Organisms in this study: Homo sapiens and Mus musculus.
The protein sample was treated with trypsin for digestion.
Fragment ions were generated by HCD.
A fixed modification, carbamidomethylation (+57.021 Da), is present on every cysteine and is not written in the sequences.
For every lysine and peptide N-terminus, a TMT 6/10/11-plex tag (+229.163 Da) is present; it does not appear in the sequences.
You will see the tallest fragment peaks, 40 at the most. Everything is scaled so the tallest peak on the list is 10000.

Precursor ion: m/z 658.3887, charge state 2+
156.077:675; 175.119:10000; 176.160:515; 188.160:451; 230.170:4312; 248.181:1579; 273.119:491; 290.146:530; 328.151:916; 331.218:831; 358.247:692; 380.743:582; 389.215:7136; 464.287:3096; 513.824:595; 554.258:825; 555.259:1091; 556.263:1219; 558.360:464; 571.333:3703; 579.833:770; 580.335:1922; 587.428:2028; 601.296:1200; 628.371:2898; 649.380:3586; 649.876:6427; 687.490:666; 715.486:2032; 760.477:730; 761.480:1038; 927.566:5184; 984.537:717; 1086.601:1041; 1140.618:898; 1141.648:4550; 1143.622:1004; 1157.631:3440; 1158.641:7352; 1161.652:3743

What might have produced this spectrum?
KQPDVDR (good, 95%)

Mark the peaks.
175.119 y1, 290.146 y2, 389.215 y3, 601.296 y5, 587.428 b1, 715.486 b2, 927.566 b4, 464.287 b4 2+, 513.824 b5 2+, 571.333 b6 2+, 273.119 y2-NH3, 687.490 a2, 649.380 precursor-H2O 2+, 649.876 precursor-NH3 2+, 230.170 intact tag

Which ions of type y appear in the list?
y1, y2, y3 and y5.

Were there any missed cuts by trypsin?
1, after K1.